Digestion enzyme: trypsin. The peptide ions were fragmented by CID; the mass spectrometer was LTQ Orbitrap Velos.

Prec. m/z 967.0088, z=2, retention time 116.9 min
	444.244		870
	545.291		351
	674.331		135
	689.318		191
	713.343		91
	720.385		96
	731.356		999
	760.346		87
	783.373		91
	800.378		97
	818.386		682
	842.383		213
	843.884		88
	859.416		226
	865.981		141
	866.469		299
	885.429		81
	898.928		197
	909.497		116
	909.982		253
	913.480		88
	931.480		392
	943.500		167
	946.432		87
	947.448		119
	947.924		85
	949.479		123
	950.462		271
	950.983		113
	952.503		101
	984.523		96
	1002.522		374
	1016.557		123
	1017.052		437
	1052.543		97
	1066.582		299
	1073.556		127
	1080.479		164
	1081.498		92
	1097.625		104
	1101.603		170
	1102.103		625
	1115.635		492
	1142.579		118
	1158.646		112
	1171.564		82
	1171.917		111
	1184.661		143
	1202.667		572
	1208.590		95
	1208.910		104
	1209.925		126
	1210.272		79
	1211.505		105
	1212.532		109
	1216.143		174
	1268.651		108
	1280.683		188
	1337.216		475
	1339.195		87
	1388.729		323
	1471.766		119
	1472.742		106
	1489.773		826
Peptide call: TELVDFLLALSGETPAEK - 90%
Mods: none
Formula: C87H141N19O30
Theoretical neutral mass: 1932.0092 Da
Error: -3.2 ppm
Share of listed intensity explained: 44%
Neutral mass: 1932.003 Da
Residues whose order the peaks leave open: T1-A9, P15-K18
Assigned peaks: 731.36 = y7, 444.24 = y4, 1489.77 = b14, 818.39 = y8, 1202.67 = b11, 1115.64 = b10, 931.48 = y9, 545.29 = y5, 1388.73 = b13, 1184.66 = b11-H2O, 674.33 = y6, 1471.77 = b14-H2O, 1472.74 = y14-H2O, 1097.63 = b10-H2O, 800.38 = y8-H2O, 713.34 = y7-H2O